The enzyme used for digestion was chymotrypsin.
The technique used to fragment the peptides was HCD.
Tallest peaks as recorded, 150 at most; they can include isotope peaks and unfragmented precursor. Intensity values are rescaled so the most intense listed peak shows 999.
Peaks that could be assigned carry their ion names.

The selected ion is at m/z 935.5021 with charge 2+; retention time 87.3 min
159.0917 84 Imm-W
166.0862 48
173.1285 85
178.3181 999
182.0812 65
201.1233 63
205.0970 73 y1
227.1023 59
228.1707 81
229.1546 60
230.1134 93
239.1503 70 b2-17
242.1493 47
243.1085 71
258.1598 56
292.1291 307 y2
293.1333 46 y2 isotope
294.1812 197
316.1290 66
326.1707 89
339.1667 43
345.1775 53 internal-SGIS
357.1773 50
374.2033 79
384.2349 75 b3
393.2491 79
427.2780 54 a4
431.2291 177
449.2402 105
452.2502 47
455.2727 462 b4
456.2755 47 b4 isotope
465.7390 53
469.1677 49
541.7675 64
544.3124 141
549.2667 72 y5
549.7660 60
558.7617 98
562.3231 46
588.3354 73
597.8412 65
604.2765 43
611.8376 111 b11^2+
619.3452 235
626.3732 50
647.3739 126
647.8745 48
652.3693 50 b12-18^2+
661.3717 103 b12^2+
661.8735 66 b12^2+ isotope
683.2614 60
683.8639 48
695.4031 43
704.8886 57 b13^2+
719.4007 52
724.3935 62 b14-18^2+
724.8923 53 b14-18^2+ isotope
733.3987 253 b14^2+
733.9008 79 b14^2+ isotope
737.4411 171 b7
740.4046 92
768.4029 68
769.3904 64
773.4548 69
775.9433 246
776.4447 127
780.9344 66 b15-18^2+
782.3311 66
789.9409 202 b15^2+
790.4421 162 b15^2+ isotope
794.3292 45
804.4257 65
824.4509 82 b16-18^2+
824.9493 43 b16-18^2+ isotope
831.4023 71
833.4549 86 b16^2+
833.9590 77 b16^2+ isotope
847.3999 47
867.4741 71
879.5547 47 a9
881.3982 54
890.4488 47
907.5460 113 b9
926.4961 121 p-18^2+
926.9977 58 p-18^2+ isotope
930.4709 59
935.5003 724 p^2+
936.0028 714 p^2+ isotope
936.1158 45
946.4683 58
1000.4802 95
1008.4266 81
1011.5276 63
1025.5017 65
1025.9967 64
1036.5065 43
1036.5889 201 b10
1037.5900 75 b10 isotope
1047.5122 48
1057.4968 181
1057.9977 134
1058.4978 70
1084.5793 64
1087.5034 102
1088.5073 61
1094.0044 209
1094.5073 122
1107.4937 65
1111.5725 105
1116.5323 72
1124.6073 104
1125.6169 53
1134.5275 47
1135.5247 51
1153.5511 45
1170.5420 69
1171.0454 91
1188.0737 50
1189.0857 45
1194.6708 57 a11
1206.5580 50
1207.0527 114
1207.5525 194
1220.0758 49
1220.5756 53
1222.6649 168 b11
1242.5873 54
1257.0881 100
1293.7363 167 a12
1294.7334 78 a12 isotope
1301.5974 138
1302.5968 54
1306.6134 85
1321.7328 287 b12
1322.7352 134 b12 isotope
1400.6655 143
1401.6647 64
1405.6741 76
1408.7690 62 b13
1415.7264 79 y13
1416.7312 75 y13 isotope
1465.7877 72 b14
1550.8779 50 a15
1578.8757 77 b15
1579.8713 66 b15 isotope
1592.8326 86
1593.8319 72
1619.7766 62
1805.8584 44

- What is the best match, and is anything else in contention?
  VRQAPGKGLEWVSGISW (very high, 99%)

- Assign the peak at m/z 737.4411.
  Identity of m/z 737.4411: b7 - the first 7 residues (VRQAPGK), charge 1+.

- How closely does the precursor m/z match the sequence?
  The expected m/z is 935.5021, making the error 0.0 ppm.